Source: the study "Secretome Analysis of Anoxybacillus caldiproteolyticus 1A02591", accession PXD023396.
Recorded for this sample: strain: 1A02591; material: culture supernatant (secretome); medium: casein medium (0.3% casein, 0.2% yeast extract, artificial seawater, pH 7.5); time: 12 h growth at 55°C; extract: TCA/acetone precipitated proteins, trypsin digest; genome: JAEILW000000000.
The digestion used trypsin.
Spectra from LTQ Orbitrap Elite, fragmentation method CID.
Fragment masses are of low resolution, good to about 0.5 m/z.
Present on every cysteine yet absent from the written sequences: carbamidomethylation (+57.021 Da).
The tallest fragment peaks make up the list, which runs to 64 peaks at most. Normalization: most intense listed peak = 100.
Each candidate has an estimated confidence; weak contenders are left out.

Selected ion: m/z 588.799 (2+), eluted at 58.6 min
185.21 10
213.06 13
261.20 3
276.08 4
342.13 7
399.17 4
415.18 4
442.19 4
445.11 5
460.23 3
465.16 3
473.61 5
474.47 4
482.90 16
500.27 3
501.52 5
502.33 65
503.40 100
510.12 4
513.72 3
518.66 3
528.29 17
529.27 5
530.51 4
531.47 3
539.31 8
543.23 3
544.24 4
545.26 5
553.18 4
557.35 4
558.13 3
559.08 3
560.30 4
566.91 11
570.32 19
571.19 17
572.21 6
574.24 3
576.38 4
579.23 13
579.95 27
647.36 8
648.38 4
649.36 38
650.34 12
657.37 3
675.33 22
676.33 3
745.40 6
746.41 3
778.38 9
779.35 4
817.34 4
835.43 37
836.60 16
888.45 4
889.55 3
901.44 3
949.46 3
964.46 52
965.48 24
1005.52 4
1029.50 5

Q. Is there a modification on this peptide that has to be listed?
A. No modifications to list.

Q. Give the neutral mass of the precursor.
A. 1175.583 Da, calculated as (m/z − 1.00728) × 2.

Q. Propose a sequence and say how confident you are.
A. VLEGEFPETR
Reliability: very high, 99%
Also possible: n/a

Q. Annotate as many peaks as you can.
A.
* 185.21 = a2
* 213.06 = b2
* 276.08 = y2
* 342.13 = b3
* 399.17 = b4
* 482.90 = y8^2
* 500.27 = a5
* 502.33 = y4
* 528.29 = b5
* 529.27 = b5 M+1
* 539.31 = y9^2
* 579.95 = p-H2O^2
* 647.36 = a6
* 649.36 = y5
* 650.34 = y5 M+1
* 657.37 = b6-H2O
* 675.33 = b6
* 676.33 = b6 M+1
* 778.38 = y6
* 779.35 = y6 M+1
* 817.34 = y7-H2O
* 835.43 = y7
* 836.60 = y7 M+1
* 901.44 = b8
* 964.46 = y8
* 965.48 = y8 M+1